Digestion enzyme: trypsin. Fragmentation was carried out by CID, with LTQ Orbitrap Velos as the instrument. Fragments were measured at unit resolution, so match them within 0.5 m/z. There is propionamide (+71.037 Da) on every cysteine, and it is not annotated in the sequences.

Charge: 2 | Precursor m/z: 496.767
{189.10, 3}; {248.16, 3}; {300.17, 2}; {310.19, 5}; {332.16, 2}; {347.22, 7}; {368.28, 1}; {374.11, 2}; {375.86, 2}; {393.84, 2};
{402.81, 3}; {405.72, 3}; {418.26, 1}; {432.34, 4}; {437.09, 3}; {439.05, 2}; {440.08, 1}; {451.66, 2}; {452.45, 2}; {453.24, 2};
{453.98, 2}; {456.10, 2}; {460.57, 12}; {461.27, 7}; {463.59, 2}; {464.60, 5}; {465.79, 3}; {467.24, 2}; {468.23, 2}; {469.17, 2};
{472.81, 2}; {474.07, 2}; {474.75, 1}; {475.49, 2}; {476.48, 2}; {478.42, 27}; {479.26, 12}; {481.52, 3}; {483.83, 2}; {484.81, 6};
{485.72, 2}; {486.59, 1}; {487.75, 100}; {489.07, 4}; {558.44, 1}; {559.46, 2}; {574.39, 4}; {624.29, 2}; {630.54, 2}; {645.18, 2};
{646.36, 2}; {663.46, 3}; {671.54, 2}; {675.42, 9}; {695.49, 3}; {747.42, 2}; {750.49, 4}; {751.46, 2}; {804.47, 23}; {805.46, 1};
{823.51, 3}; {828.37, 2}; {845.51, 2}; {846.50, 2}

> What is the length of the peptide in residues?
Residues: 9.

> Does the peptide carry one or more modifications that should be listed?
None.

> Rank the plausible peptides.
- STETNITVK - 99%

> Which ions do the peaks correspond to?
487.75 precursor-18(2+), 804.47 y7, 675.42 y6, 347.22 y3, 574.39 y5, 189.10 b2, 402.81 y7(2+), 646.36 b6, 300.17 b3-18, 805.46 y7+i

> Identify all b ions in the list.
b2 and b6.

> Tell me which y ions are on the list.
y3, y5, y6 and y7.